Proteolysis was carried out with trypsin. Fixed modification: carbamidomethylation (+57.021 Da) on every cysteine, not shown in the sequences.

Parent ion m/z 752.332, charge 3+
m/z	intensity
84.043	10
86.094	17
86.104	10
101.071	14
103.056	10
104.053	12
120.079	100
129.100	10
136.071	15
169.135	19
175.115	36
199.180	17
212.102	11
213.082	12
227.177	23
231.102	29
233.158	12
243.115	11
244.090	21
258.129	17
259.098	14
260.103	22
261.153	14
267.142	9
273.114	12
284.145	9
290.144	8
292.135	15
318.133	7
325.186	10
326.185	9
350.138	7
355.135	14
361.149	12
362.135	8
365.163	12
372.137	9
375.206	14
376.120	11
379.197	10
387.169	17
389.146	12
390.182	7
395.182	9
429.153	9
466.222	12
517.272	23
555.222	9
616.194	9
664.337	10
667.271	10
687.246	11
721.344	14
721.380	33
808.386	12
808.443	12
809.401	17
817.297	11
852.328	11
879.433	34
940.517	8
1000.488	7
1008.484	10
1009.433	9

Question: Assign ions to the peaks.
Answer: 175.115 (y(1) +R), 290.144 (y(2) +D), 517.272 (y(4) +LN), 664.337 (y(5) +F), 721.344 (y(6) +G), 808.386 (y(7) +S), 879.433 (y(8) +A), 1008.484 (y(9) +E), 260.103 (b(2) +MQ), 389.146 (b(3) +E), 852.328 (b(7)), 273.114 (y(2)-NH3), 387.169 (y(3)-NH3), 361.149 (a(3)), 84.043 (immonium E-H2O), 86.094 (immonium L/I), 101.071 (immonium Q), 104.053 (immonium M), 120.079 (immonium F)

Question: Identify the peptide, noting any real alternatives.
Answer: MQENYDAFFTEASGFLNDR, probability 0.99